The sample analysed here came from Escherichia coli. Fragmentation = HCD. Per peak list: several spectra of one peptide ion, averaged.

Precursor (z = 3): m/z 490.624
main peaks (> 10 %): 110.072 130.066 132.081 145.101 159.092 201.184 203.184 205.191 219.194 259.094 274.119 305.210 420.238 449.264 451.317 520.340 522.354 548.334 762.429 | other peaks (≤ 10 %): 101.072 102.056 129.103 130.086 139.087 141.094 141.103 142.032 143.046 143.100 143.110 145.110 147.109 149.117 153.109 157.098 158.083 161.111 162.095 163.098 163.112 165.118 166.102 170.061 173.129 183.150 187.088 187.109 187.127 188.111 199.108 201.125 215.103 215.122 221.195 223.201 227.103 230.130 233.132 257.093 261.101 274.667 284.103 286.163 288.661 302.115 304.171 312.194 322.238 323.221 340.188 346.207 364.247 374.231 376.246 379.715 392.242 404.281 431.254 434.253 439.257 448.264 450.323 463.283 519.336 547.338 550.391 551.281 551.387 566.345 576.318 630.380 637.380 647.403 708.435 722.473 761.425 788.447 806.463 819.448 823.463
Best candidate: [iTRAQ8plex]-SGVVDWAK[iTRAQ8plex]
Posterior probability: 0.99
Explained intensity: 41%
Cleavages seen: 7 of 7
Order not shown by the fragments: none
Fragment assignments: 159.092: imm W | 305.210: tag ion | 346.207: y3-NH3 2+ | 364.247: a1 | 392.242: b1 | 431.254: b2-H2O | 449.264: b2 | 451.317: y1 | 520.340: a3 | 522.354: y2 | 548.334: b3 | 647.403: b4 | 708.435: y3 | 762.429: b5 | 823.463: y4